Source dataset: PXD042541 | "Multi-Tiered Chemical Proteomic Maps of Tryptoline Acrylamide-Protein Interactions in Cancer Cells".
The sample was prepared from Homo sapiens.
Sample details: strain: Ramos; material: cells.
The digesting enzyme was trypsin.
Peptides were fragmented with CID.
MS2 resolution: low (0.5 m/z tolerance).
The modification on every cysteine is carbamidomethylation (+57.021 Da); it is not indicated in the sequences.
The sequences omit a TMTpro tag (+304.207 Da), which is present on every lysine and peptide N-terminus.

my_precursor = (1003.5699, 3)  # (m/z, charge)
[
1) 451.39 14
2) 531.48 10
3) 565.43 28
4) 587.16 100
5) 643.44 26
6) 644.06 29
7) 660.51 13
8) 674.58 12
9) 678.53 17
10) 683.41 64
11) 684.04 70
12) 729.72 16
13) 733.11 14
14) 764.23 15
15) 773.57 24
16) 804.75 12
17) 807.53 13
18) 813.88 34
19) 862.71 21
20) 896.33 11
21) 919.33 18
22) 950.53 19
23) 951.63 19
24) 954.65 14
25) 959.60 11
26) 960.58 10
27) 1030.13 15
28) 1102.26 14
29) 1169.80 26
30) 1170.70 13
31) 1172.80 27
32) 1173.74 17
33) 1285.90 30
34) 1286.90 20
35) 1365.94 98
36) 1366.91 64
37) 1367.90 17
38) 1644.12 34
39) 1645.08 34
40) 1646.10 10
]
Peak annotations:
mz,ion
451.39,y1+ +K
565.43,y2+ +N
678.53,y3+ +I
807.53,y4+ +E
954.65,y5+ +F
1169.80,y7+ +SQ
1365.94,y9+ +PV
683.41,y9++
733.11,y10++ +V
862.71,y13++ +N(deam)GS
919.33,y14++ +L
531.48,b2+ +LI
660.51,b3+ +E
773.57,b4+ +I
1172.80,b8+
587.16,b8++
1285.90,b9+ +L
729.72,b11++ +N(deam)G
1644.12,b13+ +SV
764.23,b12-H2O++
813.88,b13-H2O++
959.60,b6+ or y15-H2O++
1170.70,y7+ iso1
1173.74,b8+ iso1
1286.90,b9+ iso1
1366.91,y9+ iso1
1645.08,b13+ iso1
Hits:
* LIEIGENVLN(deam)GSVPVSQFEINK (confidence 0.80)
* LIEIGEN(deam)VLNGSVPVSQFEINK (confidence 0.10)
The fragments leave the site open.
Protein match: DNA polymerase alpha catalytic subunit (POLA1, P09884); Location: 1116-1137